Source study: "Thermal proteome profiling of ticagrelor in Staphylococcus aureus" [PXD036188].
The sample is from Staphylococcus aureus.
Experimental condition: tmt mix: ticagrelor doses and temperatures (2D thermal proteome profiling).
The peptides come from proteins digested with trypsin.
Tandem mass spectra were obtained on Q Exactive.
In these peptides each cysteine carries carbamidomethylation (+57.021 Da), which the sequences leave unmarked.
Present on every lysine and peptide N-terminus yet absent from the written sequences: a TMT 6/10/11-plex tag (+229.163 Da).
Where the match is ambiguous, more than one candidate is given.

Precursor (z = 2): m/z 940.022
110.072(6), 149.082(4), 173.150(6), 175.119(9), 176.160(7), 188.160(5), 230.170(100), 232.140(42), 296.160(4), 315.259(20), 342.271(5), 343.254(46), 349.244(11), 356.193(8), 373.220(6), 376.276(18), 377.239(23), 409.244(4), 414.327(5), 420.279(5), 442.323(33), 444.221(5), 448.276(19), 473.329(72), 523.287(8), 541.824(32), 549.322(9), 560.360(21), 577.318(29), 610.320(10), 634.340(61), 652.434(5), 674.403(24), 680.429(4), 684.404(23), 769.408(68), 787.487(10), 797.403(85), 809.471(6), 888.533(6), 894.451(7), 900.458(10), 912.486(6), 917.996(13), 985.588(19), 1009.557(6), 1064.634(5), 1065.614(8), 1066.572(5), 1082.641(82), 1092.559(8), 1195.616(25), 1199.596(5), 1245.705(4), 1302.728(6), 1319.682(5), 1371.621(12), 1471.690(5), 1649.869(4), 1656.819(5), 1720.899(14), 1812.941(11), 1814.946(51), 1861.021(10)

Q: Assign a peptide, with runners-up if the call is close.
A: FAEGYPPTINSPK
Certainty: confident, 99%

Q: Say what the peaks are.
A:
| m/z | ion |
|---|---|
| 376.276 | y1 |
| 473.329 | y2 |
| 560.360 | y3 |
| 674.403 | y4 |
| 787.487 | y5 |
| 888.533 | y6 |
| 985.588 | y7 |
| 1082.641 | y8 |
| 541.824 | y8++ |
| 1245.705 | y9 |
| 1302.728 | y10 |
| 377.239 | b1 |
| 448.276 | b2 |
| 577.318 | b3 |
| 634.340 | b4 |
| 797.403 | b5 |
| 894.451 | b6 |
| 1092.559 | b8 |
| 1319.682 | b10 |
| 1064.634 | y8-H2O |
| 1065.614 | y8-NH3 |
| 349.244 | a1 |
| 420.279 | a2 |
| 549.322 | a3 |
| 769.408 | a5 |
| 296.160 | internal-PPT |
| 409.244 | internal-PPTI |
| 523.287 | internal-PPTIN |
| 610.320 | internal-PPTINS |
| 230.170 | cleaved tag |

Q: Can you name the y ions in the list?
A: y1, y2, y3, y4, y5, y6, y7, y8, y9 and y10.

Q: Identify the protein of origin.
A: Uncharacterized hydrolase SAV1398 (SAV1398, Q99U87), residues 285 to 297.

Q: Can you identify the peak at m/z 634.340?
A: m/z 634.340 = b4; the first 4 residues (FAEG), charge 1+.